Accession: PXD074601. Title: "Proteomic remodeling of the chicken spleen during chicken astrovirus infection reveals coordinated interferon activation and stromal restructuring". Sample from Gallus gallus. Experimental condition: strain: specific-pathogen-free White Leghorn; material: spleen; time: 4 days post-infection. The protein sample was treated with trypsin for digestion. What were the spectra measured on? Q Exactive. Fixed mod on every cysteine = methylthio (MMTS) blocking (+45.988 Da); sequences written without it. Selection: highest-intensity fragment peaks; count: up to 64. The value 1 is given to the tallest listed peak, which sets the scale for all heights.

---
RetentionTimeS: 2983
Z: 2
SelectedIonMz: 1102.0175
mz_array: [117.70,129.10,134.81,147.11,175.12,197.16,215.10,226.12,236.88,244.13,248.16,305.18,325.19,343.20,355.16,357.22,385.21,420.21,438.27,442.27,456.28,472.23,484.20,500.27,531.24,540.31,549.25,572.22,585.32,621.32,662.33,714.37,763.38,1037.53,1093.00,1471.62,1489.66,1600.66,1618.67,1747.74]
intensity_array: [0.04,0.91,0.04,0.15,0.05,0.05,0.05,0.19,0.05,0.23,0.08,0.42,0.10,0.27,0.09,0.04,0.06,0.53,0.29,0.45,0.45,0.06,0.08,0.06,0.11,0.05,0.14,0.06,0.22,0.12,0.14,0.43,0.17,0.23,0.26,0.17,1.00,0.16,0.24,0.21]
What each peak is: [(147.11, "y1"), (248.16, "y2"), (305.18, "y3"), (420.21, "y4"), (549.25, "y5"), (662.33, "y6"), (763.38, "y7"), (1489.66, "y13"), (1747.74, "y15"), (215.10, "b2"), (343.20, "b3"), (456.28, "b4"), (585.32, "b5"), (714.37, "b6"), (129.10, "y1-H2O"), (531.24, "y5-H2O"), (325.19, "b3-H2O"), (438.27, "b4-H2O"), (1093.00, "precursor-H2O++"), (244.13, "int. DK"), (355.16, "int. PEQ"), (357.22, "int. DKI"), (484.20, "int. EPEQ"), (500.27, "int. KIEE")]
Suggested sequence: VDKIEEPEQENETLEN(deam)GTK - high
Calculated mass: 2202.0176 Da | Matched intensity: 76% | Backbone bonds with an ion: 12 of 18 | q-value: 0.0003 | Precursor neutral mass: 2202.020 Da | Residues the ladder does not order: V1-D2, P7-E12